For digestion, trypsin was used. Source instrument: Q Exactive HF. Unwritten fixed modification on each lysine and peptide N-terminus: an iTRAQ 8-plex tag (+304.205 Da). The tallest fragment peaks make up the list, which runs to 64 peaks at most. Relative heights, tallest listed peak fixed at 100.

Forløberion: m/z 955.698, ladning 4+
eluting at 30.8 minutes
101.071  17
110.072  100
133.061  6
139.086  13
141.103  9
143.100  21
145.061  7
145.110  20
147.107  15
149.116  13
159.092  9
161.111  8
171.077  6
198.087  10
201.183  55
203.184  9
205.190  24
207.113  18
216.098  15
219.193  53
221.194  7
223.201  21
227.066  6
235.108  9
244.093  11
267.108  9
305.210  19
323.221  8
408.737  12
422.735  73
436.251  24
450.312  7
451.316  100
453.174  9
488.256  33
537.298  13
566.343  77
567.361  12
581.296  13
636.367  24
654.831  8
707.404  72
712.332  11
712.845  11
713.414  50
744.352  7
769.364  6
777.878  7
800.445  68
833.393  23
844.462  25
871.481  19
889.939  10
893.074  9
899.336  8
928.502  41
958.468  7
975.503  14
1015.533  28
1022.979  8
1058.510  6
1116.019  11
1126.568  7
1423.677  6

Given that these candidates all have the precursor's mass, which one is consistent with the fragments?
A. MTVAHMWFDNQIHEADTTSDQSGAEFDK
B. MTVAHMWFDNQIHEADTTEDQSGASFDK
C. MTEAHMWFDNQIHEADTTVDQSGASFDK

Answer: B
Matched b and y fragment ions: 23 for A, 28 for B and 10 for C.

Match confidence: confident
Marked peaks:
101.071  immonium Q
110.072  immonium H
145.061  internal SG
159.092  immonium W
198.087  internal QS-H2O
207.113  internal SF-CO
216.098  internal QS
235.108  internal SF
244.093  internal DQ
267.108  internal HE
305.210  whole tag
422.735  b5++
436.251  b1
451.316  y1
453.174  internal HEAD
488.256  b6++
537.298  b2
566.343  y2
581.296  b7++
636.367  b3
654.831  b8++
707.404  b4
712.332  b9++
713.414  y3
744.352  b16+++
769.364  b10++
800.445  y4
833.393  b11++
844.462  b5
871.481  y5
889.939  b12++
893.074  b20+++
928.502  y6
958.468  b13++
975.503  b6
1015.533  y7
1022.979  b14++
1058.510  b15++
1116.019  b16++
1126.568  y8-NH3
1423.677  b9